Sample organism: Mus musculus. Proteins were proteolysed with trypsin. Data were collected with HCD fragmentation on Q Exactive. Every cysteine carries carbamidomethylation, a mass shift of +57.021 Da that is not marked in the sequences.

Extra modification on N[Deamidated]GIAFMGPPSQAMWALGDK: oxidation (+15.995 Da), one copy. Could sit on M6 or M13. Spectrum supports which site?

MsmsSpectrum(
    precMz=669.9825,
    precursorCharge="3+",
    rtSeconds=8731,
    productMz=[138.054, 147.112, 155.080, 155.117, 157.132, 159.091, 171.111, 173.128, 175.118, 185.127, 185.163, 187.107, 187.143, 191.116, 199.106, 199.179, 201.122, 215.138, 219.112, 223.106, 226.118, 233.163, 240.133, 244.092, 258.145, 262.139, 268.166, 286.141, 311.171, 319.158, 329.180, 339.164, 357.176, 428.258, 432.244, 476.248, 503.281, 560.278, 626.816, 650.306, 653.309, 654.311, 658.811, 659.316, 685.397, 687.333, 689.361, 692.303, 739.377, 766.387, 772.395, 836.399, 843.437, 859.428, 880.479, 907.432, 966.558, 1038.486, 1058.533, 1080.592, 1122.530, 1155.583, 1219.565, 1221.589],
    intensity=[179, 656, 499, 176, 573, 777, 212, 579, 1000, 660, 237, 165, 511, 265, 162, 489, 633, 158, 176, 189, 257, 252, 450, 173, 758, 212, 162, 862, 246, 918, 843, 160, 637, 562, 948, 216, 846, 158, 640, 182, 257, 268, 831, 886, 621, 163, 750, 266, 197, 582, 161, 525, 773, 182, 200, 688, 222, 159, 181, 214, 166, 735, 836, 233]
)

y12 2+ at 658.811, y8 at 907.432 and y11 at 1219.565: consistent with M13, not with M6. M13 is the modified position, so the peptide reads N[Deamidated]GIAFMGPPSQAM[Oxidation]WALGDK.

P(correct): 95%
Marked peaks: 147.112: y1; 262.139: y2; 319.158: y3; 432.244: y4; 503.281: y5; 689.361: y6; 836.399: y7; 907.432: y8; 1122.530: y10; 1219.565: y11; 658.811: y12 2+; 687.333: y13 2+; 286.141: b3; 357.176: b4; 692.303: b7; 772.395: y7-CH4SO; 843.437: y8-CH4SO; 1155.583: y11-CH4SO; 626.816: y12-CH4SO 2+; 650.306: y12-NH3 2+; 339.164: b4-H2O; 258.145: a3; 329.180: a4; 155.080: internal GP; 157.132: internal IA-CO; 171.111: internal GI; 185.127: internal IA; 191.116: internal AF-CO; 219.112: internal AF; 159.091: imm(W); 659.316: y12 2+ isotope